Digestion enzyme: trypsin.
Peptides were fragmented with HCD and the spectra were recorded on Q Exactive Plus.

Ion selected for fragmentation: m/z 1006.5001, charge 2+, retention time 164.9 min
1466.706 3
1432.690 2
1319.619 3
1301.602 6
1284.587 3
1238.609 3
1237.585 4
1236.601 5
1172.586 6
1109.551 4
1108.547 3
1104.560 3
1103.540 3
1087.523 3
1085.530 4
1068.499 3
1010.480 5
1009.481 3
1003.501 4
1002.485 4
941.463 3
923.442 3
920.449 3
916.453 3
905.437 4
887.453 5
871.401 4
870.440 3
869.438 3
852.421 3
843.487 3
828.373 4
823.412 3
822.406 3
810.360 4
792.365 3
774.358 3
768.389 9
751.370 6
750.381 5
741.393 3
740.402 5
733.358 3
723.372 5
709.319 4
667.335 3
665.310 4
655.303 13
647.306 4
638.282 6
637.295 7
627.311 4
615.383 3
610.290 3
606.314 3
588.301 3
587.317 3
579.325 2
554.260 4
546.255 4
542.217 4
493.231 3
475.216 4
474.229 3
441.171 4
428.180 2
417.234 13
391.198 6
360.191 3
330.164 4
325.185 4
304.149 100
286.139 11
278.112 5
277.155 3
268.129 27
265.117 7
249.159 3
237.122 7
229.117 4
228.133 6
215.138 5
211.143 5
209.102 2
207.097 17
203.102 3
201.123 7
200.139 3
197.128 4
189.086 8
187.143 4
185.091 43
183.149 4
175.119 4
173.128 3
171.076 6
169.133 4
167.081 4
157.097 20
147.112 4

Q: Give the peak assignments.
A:
mz,ion
304.15,y3
207.10,y2
417.23,y4
655.30,b5
286.14,y3-18
768.39,b6
189.09,y2-18
265.12,b2
237.12,a2
637.30,b5-18
638.28,b5-17
751.37,b6-17
391.20,int YNL
1301.60,b11-18
750.38,b6-18
627.31,a5
330.16,int SEL
554.26,int YYNL
542.22,b4
1085.53,b9-18
1319.62,b11
852.42,b7-17
493.23,int SELY
870.44,b7 isotope
869.44,b7
1103.54,b9
428.18,b3
1432.69,b12

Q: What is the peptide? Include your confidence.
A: TYYNLITSFSELYLPST
Confidence: 99%